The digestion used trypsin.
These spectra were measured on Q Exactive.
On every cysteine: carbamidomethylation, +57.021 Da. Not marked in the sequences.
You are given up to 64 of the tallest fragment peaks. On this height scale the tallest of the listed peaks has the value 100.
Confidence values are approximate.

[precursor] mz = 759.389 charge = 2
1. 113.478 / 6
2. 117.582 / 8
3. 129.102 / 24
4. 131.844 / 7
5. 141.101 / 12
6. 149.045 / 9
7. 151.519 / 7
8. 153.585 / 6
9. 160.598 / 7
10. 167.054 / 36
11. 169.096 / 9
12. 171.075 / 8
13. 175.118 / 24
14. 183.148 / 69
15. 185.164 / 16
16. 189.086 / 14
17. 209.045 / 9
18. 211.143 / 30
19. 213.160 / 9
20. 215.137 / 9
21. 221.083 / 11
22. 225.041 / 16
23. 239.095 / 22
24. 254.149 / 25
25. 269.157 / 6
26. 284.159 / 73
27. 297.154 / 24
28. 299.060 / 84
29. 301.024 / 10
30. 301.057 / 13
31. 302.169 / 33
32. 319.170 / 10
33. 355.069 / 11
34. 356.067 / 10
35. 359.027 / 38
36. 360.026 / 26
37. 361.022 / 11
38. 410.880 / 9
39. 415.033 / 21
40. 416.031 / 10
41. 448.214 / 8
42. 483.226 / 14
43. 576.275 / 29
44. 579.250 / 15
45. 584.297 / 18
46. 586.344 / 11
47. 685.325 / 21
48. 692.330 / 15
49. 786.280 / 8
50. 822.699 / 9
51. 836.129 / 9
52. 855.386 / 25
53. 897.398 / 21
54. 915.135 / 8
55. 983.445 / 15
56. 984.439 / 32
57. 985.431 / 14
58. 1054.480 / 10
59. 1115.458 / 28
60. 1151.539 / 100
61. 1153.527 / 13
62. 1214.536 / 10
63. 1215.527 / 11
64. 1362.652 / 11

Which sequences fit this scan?
* GVPLPAQYLMESGR (firm)

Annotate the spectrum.
175.118 is y1, 319.170 is y3, 448.214 is y4, 579.250 is y5, 692.330 is y6, 855.386 is y7, 983.445 is y8, 1054.480 is y9, 1151.539 is y10, 576.275 is y10(2+), 254.149 is b3, 483.226 is y8-H2O(2+), 129.102 is a2, 297.154 is internal PAQ
Further peaks fit a co-eluting peptide: STLVMSPDSEFFR (2+, m/z 758.36): 189.086 is b2, 302.169 is b3, 685.325 is y5, 897.398 is y7, 984.439 is y8, 1214.536 is y10